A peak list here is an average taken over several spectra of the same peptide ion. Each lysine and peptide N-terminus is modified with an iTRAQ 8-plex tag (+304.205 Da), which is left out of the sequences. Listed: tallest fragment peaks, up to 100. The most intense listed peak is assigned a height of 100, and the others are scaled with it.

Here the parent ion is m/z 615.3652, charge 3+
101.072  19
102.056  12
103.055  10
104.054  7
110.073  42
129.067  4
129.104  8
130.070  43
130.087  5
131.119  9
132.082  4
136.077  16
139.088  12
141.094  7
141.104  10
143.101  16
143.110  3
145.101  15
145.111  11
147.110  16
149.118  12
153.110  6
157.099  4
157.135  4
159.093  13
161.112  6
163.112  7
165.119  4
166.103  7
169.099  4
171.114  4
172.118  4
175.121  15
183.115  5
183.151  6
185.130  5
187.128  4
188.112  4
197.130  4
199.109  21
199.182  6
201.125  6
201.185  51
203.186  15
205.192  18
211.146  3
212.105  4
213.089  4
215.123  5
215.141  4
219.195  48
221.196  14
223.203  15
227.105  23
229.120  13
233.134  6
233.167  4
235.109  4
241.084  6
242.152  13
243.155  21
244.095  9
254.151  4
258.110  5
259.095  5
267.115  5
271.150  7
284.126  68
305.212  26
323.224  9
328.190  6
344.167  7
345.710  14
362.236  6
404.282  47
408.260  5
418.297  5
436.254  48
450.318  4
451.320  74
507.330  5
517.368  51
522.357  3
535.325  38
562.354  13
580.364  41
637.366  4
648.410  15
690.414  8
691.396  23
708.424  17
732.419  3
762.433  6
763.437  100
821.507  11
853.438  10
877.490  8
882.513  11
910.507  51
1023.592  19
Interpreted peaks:
| m/z | ion |
|---|---|
| 451.32 | y1 |
| 580.36 | y2 |
| 708.42 | y3 |
| 821.51 | y4 |
| 436.25 | b1 |
| 535.33 | b2 |
| 648.41 | b3 |
| 763.44 | b4 |
| 910.51 | b5 |
| 1023.59 | b6 |
| 562.35 | y2-18 |
| 690.41 | y3-18 |
| 691.40 | y3-17 |
| 345.71 | y3-18^2 |
| 408.26 | a1 |
| 507.33 | a2 |
| 882.51 | a5 |
| 328.19 | VLD internal |
| 101.07 | immonium Q |
| 102.06 | immonium E |
| 104.05 | immonium M |
| 305.21 | tag ion |
What it could be:
* MVLDFLLQEK | confident
Modified residues: only the fixed ones | Matched intensity: 38% | Protein's organism: Escherichia coli | Order taken from the database: none

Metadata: The sample was prepared from Escherichia coli. Fragmentation: HCD.